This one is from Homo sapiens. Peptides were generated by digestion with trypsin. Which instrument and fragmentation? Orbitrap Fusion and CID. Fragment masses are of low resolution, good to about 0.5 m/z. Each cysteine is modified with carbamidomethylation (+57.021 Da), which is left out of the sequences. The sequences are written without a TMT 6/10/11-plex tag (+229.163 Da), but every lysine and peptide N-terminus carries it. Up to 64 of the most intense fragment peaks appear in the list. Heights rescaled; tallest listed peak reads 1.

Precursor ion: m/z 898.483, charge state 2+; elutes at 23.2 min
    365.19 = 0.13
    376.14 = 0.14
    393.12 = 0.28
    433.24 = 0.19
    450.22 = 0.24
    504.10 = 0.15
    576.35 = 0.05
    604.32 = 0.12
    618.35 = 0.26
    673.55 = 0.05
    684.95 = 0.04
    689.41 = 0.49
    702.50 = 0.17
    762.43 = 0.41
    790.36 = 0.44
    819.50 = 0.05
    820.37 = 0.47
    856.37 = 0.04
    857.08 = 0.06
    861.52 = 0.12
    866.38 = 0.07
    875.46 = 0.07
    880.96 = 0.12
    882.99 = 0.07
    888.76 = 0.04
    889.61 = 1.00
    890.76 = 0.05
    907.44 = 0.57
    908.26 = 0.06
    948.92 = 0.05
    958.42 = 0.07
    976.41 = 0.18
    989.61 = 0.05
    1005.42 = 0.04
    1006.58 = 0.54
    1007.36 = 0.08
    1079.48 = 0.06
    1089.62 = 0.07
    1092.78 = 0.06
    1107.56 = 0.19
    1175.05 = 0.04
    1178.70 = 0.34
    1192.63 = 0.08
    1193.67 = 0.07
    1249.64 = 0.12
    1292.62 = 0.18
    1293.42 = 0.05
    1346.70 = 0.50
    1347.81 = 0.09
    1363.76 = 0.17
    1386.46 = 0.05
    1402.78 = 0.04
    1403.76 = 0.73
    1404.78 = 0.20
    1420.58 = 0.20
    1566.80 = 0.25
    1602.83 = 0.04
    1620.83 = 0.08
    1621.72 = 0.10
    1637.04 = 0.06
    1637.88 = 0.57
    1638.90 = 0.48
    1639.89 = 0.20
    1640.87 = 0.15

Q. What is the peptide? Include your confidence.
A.
1. YGPGWVSMANAGK (firm, 99%)

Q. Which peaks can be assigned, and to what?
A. 365.19 [a(1)], 376.14 [y(1)], 393.12 [b(1)], 433.24 [y(2)], 450.22 [b(2)], 576.35 [a(4)], 604.32 [b(4)], 618.35 [y(4)], 689.41 [y(5)], 702.50 [y(12)++], 762.43 [a(5)], 790.36 [b(5)], 820.37 [y(6)], 889.61 [parent-H2O++], 907.44 [y(7)], 908.26 [y(7) isotope], 958.42 [b(7)-H2O], 976.41 [b(7)], 989.61 [y(8)-NH3], 1006.58 [y(8)], 1079.48 [a(8)], 1089.62 [b(8)-H2O], 1107.56 [b(8)], 1178.70 [b(9)], 1192.63 [y(9)], 1249.64 [y(10)], 1292.62 [b(10)], 1346.70 [y(11)], 1347.81 [y(11) isotope], 1363.76 [b(11)], 1402.78 [b(12)-H2O], 1403.76 [y(12)], 1404.78 [y(12) isotope], 1420.58 [b(12)]

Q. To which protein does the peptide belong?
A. Peptidyl-prolyl cis-trans isomerase B (PPIB, P23284), residues 133 to 145.

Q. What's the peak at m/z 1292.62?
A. The identity of the m/z 1292.62 peak is b(10): the first 10 residues (YGPGWVSMAN), charge 1+.